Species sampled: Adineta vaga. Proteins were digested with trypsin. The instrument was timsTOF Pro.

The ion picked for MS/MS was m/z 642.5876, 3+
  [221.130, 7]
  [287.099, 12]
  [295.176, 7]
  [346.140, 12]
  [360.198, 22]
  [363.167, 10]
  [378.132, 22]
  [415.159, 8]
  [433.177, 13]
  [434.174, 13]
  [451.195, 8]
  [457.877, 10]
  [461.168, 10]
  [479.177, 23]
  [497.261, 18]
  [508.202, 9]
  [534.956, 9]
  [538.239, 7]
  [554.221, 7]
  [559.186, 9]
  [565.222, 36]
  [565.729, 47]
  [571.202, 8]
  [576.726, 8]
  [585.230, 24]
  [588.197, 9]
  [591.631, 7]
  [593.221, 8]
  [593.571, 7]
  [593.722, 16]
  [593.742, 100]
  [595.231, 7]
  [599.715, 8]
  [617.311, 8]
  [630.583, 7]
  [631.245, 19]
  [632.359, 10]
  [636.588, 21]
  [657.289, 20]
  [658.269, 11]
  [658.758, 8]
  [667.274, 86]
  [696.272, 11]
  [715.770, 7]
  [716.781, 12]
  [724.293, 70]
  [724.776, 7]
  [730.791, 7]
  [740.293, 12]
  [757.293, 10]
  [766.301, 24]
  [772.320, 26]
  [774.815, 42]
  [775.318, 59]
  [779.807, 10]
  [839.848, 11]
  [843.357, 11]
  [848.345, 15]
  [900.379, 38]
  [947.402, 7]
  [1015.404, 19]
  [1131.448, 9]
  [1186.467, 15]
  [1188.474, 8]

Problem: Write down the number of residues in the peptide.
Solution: Length: 17 residues.

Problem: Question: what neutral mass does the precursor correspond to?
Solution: By the relation M = (m/z − 1.00728) × 3, M is 1924.741 Da.

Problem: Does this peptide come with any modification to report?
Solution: Yes - carbamidomethylation on C13.

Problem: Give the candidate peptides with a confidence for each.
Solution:
  DDFTNFGNDGADC(+57.02)HANR, probability 99%

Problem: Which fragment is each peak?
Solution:
593.74	y11 2+
667.27	y12 2+
724.29	y13 2+
775.32	y14 2+ iso1
565.73	y10 2+ iso1
774.82	y14 2+
900.38	y8
565.22	y10 2+
772.32	y6
585.23	y11-NH3 2+
766.30	y14-NH3 2+
479.18	b4
360.20	y3
378.13	b3
636.59	precursor-H2O 3+
657.29	y5
1015.40	y9
497.26	y4
848.35	y15 2+
1186.47	y11
287.10	internal GND
740.29	b6
658.27	y12-H2O 2+
843.36	y7
839.85	y15-NH3 2+
363.17	internal FTN
461.17	b4-H2O
508.20	y9 2+
593.22	b5
658.76	y12-NH3 2+
715.77	y13-NH3 2+

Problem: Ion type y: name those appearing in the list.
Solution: y3, y4, y5, y6, y7, y8, y9, y10, y11, y12, y13, y14 and y15.

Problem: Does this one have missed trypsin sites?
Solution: There are none.

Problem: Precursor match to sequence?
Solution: Referenced to the computed m/z of 642.5871, the error is +0.8 ppm.

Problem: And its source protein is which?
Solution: Store-operated calcium entry-associated regulatory factor (B5AH96), residues 233 to 249; the same sequence is also encoded elsewhere (other genes: 1).